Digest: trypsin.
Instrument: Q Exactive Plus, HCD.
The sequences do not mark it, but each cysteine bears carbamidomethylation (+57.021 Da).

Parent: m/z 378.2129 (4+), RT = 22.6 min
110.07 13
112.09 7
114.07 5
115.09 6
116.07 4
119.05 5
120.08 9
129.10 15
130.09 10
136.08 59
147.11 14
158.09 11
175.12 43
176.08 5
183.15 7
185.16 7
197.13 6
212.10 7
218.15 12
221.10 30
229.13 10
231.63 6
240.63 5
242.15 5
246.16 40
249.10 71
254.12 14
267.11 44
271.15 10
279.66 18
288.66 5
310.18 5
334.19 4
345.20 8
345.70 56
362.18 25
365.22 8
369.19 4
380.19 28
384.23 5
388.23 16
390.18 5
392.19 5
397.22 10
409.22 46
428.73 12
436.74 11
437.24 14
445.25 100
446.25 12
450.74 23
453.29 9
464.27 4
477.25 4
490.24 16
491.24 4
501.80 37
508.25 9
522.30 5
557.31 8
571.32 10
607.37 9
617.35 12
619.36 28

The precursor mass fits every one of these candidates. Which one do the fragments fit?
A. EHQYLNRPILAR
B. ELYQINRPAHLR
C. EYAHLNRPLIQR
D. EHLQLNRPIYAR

Chosen: D (EHLQLNRPIYAR). b and y ions matched to peaks: 3 for A, 1 for B, 1 for C and 12 for D.

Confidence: 99%
Annotated peaks: [(110.07, "H immonium"), (112.09, "R-NH3 immonium"), (136.08, "Y immonium"), (158.09, "y1-NH3"), (175.12, "y1"), (229.13, "y2-NH3"), (242.15, "internal LQ"), (246.16, "y2"), (249.10, "b2-H2O"), (267.11, "b2"), (271.15, "internal NR"), (310.18, "y5^2+"), (362.18, "b3-H2O"), (380.19, "b3"), (384.23, "internal LNR"), (388.23, "y6^2+"), (392.19, "y3-NH3"), (409.22, "y3"), (436.74, "y7-NH3^2+"), (437.24, "b7-H2O^2+"), (445.25, "y7^2+"), (490.24, "b4-H2O"), (501.80, "y8^2+"), (508.25, "b4"), (522.30, "y4"), (557.31, "y9-NH3^2+"), (619.36, "y5")]